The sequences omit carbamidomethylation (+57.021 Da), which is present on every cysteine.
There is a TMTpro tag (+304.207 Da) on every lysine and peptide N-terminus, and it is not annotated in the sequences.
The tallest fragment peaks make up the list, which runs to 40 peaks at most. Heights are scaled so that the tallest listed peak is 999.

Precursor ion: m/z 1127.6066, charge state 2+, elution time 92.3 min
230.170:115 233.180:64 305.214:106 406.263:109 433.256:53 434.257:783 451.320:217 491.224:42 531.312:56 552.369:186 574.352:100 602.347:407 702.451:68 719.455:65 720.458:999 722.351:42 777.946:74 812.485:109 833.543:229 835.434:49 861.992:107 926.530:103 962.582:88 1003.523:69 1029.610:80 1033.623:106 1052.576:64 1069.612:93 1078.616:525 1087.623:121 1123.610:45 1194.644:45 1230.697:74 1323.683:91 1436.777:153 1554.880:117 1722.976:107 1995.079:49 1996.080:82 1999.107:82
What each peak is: 451.320 y1 +K | 552.369 y2 +T | 720.458 y4 +PA | 833.543 y5 +L | 962.582 y6 +E | 1033.623 y7 +A | 434.257 b1 +E | 531.312 b2 +P | 602.347 b3 +A | 812.485 b5 +PL | 926.530 b6 +N | 702.451 y4-H2O | 1230.697 y10-H3PO4 | 1554.880 y13-H3PO4 | 777.946 y13-H3PO4++ | 1722.976 y15-H3PO4 | 861.992 y15-H3PO4++ | 1052.576 b8-H3PO4 | 1123.610 b9-H3PO4 | 1194.644 b10-H3PO4 | 1323.683 b11-H3PO4 | 1436.777 b12-H3PO4 | 406.263 a1 | 574.352 a3 | 1078.616 prec-H3PO4++ | 305.214 whole tag
First choice: EPAPLNGS[+79.9663]AAELPATK (99%)
Modified residues: phosphorylation on S8
Formula: C84[13C]14H163N20[15N]4O33P
Calculated monoisotopic mass: 2253.1903 Da
Backbone bonds with an ion: 11 of 15
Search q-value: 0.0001
Protein match: Paralemmin-1 (Palm, Q9Z0P4)
Residues: 338-353
Protein's organism: Mus musculus
Observed mass: 2253.199 Da
Order taken from the database: P4-L5, G7-A9, P13-A14

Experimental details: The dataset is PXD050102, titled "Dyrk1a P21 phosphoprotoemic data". This one is from Mus musculus. Sample details: material: whole brain; time: postnatal day 21; extract: phosphopeptide immunoaffinity enrichment. Digestion: trypsin. The mass spectrometer used was Orbitrap Fusion, with HCD as the fragmentation method.